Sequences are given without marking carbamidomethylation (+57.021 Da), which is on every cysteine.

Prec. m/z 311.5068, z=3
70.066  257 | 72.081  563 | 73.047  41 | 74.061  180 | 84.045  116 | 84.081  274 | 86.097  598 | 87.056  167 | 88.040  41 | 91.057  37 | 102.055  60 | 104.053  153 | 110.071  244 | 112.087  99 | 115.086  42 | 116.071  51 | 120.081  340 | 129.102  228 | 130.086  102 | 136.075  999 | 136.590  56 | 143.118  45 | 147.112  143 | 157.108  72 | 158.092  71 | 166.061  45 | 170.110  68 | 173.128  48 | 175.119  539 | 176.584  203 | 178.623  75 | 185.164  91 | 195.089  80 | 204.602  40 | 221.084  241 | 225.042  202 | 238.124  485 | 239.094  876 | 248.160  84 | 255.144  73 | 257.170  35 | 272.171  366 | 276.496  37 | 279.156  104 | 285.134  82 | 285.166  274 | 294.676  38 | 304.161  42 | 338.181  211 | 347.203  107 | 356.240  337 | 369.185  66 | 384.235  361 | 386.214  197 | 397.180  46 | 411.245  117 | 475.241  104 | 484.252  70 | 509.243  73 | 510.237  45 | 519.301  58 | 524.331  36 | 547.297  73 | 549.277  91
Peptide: RQVYNPR
Confidence: 0.99
PTMs: none
Chemical formula: C40H65N15O11
Calculated monoisotopic mass: 931.4988 Da
Bonds covered: 5 of 6
Protein: Putative pre-mRNA-splicing factor ATP-dependent RNA helicase DHX32 (Dhx32, Q8BZS9)
Protein positions: 364-370
Ions assigned:
mz,ion
70.066,Imm-P
72.081,Imm-V
84.045,Imm-Q-17
87.056,Imm-N
112.087,Imm-R-17
136.075,Imm-Y
136.590,y2^2+
157.108,y1-18
158.092,y1-17
175.119,y1
255.144,y2-17
257.170,a2
272.171,y2
285.166,b2
356.240,a3
369.185,y3-17
384.235,b3
386.214,y3
519.301,a4
547.297,b4
549.277,y4

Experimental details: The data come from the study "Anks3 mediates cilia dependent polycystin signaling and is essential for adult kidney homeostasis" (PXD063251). Sample species: Mus musculus. Sample conditions: strain: Pkd1 flox/flox; Pax8rtTA; TetOCre; material: primary kidney cell culture; extract: anti-Anks3 immunoprecipitate, 75 kDa gel band. The digest was prepared with trypsin. Recorded on Q Exactive Plus.